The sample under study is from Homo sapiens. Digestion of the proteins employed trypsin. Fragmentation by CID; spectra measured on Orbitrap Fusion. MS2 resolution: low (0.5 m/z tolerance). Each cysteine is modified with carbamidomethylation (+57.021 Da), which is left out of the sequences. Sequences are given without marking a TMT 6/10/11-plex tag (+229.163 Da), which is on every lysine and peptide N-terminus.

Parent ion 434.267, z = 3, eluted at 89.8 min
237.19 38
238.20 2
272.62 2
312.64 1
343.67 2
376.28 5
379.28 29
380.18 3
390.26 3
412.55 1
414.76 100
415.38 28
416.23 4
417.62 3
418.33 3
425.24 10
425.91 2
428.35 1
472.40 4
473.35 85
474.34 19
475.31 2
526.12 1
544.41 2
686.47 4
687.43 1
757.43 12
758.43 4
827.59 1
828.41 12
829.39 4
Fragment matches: 376.28 y1 | 473.35 y2 | 237.19 y2++ | 415.38 y5++ | 472.40 b2 | 828.41 b5 | 414.76 b5++ | 474.34 y2 isotope
Peptide call: LENEIPK (confidence 0.65)